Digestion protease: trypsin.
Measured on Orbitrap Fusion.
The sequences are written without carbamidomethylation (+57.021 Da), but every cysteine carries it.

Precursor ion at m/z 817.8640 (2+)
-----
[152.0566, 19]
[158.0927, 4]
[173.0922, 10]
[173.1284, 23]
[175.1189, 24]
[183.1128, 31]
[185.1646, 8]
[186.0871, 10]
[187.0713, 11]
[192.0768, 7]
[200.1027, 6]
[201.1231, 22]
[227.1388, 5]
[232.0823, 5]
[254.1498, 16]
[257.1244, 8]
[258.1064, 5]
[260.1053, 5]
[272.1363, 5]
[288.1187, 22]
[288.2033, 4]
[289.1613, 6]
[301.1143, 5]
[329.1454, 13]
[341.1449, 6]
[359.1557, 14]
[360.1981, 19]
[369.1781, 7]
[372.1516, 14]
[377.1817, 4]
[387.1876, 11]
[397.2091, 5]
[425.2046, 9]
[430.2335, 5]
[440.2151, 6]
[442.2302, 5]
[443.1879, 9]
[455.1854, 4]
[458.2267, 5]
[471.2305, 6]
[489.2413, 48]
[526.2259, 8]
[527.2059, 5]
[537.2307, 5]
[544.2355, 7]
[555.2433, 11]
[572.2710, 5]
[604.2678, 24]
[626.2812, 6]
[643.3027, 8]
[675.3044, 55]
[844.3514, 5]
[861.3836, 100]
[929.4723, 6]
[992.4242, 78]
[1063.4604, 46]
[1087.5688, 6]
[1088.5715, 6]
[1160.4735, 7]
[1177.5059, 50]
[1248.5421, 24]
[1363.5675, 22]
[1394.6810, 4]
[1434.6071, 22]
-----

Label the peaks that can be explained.
y1+ +R at 175.1189, y2+ +N at 289.1613, y3+ +A at 360.1981, y4+ +E at 489.2413, y5+ +D at 604.2678, y6+ +A at 675.3044, y7+ +W at 861.3836, y8+ +M at 992.4242, y9+ +A at 1063.4604, y10+ +N at 1177.5059, y11+ +A at 1248.5421, y12+ +D at 1363.5675, y13+ +A at 1434.6071, b2+ +VT at 201.1231, b4+ +AD at 387.1876, b5+ +A at 458.2267, b6+ +N at 572.2710, b7+ +A at 643.3027, y1-NH3+ at 158.0927, y2-NH3+ at 272.1363, y4-H2O+ at 471.2305, y7-NH3+ at 844.3514, y10-NH3+ at 1160.4735, b2-H2O+ at 183.1128, b3-H2O+ at 254.1498, b4-H2O+ at 369.1781, b5-H2O+ at 440.2151, b6-NH3+ at 555.2433, b7-NH3+ at 626.2812, a2+ at 173.1284, int(TA) at 173.0922, int(AN) at 186.0871, int(AD) at 187.0713, int(ANA) at 257.1244, int(ADA) at 258.1064, int(TAD) at 288.1187, int(DAN) at 301.1143, int(TADA) at 359.1557, int(ADAN) at 372.1516

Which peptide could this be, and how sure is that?
VTADANAMWADEANR
Confidence in the match: near certain, 99%
Alternatives: none

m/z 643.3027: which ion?
m/z 643.3027 corresponds to b7+, i.e. the first 7 residues (VTADANA), charge 1+.

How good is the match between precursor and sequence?
Calculated m/z: 817.8650; error: -1.2 ppm.

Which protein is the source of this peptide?
Taurine ABC transporter, periplasmic taurine-binding protein (tauA, Q5LVM6, Ruegeria pomeroyi), residues 240 to 254.